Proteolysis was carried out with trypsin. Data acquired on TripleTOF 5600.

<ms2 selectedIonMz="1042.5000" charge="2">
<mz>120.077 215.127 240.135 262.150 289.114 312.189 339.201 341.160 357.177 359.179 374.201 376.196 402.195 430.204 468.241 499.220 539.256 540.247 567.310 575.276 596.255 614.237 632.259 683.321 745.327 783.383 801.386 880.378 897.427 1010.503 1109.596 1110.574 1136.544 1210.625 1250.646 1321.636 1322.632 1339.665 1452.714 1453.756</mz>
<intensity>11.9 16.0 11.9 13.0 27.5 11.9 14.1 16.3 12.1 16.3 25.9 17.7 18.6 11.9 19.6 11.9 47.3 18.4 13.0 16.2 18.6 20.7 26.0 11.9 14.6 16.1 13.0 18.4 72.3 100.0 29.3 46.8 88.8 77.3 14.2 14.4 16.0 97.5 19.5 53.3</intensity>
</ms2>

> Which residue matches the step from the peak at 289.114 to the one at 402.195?
The interval measures 113.081 and matches leucine or isoleucine (L/I), residue mass 113.084.

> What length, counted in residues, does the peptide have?
19 residues long.

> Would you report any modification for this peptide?
No.

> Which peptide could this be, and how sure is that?
SSGGIDDIETVINMLYNSR [0.99]

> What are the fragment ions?
262.150 [y2]; 376.196 [y3]; 539.256 [y4]; 783.383 [y6]; 897.427 [y7]; 1010.503 [y8]; 1109.596 [y9]; 1210.625 [y10]; 1339.665 [y11]; 289.114 [b4]; 402.195 [b5]; 632.259 [b7]; 745.327 [b8]; 1321.636 [y11-H2O]; 1322.632 [y11-NH3]; 499.220 [b6-H2O]; 614.237 [b7-H2O]; 374.201 [a5]

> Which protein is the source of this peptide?
Sperm equatorial segment protein 1 (SPESP1, A0A8D1HK53), residues 275 to 293 (not unique: other genes encoding it, 1).